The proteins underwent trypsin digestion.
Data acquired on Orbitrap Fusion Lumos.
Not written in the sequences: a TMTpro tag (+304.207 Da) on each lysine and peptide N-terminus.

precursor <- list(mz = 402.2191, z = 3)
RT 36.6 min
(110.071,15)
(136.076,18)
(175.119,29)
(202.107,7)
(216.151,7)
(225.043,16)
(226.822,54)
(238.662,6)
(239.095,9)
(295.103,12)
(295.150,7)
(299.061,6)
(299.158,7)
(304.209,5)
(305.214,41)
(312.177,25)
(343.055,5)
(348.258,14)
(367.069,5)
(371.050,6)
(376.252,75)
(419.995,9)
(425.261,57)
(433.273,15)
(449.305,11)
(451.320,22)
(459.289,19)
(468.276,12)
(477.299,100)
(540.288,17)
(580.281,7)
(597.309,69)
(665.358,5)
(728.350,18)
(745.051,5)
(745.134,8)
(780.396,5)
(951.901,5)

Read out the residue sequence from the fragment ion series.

The 3+ precursor at m/z 402.2191 corresponds to a neutral mass of 1203.635 Da.

The y ladder begins at 19.018 (water plus a proton) and is read from the C-terminus:
y1 175.119: +156.101 = R
y2 312.177: +137.058 = H
y3 425.261: +113.084 = L/I
y4 540.288: +115.027 = D
y5 597.309: +57.021 = G
y6 728.350: +131.041 = M
Gap from the last y ion to MH+: 476.29 = perhaps A + T, after taking off the terminal +304.21 (order unknown)

b ladder as read from the N-terminus, with a proton (1.007) as the base:
b1 376.252: +375.245 = A with the terminal +304.21
b2 477.299: +101.047 = T
b4 665.358: +188.059 = perhaps G + M (order unknown)

The matching sequence is ATMGDLHR, which has a calculated mass of 1203.635 Da. Note that the steps do not separate L from I.

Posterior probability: 99%
Peak labels:
110.07  imm(H)
175.12  y1
295.15  y2-17
299.16  y5^2
305.21  whole tag
312.18  y2
348.26  a1
376.25  b1
425.26  y3
449.31  a2
459.29  b2-18
477.30  b2
540.29  y4
580.28  y5-17
597.31  y5
665.36  b4
728.35  y6